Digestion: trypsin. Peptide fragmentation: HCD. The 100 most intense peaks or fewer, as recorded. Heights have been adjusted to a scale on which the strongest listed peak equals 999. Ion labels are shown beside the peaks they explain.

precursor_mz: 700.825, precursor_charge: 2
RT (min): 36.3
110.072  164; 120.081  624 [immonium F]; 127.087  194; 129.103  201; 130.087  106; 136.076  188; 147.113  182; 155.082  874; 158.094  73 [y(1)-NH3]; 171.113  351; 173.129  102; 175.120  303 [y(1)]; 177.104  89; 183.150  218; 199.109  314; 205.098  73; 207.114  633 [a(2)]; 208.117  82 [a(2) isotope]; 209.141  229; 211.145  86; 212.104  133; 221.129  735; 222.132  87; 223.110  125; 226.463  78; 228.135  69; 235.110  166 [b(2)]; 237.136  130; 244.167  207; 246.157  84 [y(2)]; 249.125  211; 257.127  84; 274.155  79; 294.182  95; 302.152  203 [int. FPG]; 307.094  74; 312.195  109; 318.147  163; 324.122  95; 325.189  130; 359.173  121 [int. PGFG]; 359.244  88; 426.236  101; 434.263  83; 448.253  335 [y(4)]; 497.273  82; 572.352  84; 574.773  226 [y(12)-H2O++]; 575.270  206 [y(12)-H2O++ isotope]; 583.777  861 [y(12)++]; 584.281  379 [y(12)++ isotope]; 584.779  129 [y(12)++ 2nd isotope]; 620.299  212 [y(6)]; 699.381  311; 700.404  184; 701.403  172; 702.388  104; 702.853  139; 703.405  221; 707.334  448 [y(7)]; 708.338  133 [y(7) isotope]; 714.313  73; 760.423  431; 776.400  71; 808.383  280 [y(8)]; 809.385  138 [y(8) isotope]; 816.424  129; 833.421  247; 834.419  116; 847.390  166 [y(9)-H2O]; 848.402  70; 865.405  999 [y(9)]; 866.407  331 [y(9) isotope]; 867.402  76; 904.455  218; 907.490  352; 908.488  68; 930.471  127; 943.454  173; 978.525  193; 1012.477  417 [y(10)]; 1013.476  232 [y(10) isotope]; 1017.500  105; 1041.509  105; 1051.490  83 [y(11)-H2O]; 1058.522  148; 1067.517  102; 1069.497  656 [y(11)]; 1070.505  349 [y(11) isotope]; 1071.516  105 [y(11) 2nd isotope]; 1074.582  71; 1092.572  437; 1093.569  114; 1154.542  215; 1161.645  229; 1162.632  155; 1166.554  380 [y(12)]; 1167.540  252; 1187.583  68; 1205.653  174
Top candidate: SFPGFGTSGDTTAR [high, 98%]
Modifications: none
Formula: C60H89N17O22
Theoretical neutral mass: 1399.6368 Da
Bond coverage: 10 of 13
Order not fixed by the main ion series: S1-F2, G9-D10